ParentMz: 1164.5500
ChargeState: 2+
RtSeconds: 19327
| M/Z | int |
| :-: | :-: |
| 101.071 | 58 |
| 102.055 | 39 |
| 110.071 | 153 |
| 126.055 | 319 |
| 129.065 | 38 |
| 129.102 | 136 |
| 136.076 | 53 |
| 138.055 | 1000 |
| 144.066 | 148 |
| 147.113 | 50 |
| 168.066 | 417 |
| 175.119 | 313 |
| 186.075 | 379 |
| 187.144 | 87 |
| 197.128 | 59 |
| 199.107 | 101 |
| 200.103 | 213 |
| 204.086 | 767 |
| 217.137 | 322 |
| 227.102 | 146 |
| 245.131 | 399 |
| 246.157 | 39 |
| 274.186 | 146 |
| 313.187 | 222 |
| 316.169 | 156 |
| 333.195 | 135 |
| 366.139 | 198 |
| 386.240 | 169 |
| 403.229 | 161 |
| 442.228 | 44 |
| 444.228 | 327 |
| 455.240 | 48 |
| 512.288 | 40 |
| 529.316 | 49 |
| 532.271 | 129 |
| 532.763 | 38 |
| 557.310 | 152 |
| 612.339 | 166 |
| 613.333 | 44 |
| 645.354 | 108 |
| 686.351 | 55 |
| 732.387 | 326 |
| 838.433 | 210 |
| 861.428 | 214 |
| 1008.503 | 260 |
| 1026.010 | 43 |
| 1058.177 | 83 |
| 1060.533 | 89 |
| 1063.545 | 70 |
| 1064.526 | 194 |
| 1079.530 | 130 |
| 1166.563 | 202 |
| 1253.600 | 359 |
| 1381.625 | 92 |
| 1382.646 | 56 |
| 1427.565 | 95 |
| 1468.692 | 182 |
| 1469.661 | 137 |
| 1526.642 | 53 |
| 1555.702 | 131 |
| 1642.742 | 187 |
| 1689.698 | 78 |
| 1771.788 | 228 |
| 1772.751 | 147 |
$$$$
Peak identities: y(1) +R (175.119) | y(2) +V (274.186) | y(3) +E (403.229) | y(4) +E (532.271) | y(5) +L (645.354) | y(6) +S (732.387) | y(7) +E (861.428) | y(8) +F (1008.503) | y(9) +A (1079.530) | y(10) +S (1166.563) | y(11) +S (1253.600) | y(13) +SQ (1468.692) | y(14) +S (1555.702) | y(15) +S (1642.742) | y(16) +E (1771.788) | b(2) +MI (245.131) | b(3) +A (316.169) | b(4) +Q (444.228) | b(5) +I (557.310) | b(6) +E (686.351) | a(2) (217.137) | a(5) (529.316) | int. AQ (200.103) | int. IAQ (313.187) | int. AQIE (442.228) | Q immonium (101.071) | E immonium (102.055)
Possible peptides: {"MIAQIESSSQSSAFESLEEVR": 0.99}
Modified residues: none
Theoretical neutral mass: 2327.0951 Da
Cleavages seen: 18 of 20
Protein match: Probable E3 ubiquitin-protein ligase TRIML1 (TRIML1, Q8N9V2)
Taxon: Homo sapiens
Neutral mass: 2327.085 Da
Order not shown by the fragments: M1-I2, S9-Q10

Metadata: organism=Homo sapiens. Conditions of this sample: material: ejaculated spermatozoa. The peptides result from digestion with trypsin. Fragmentation technique: HCD.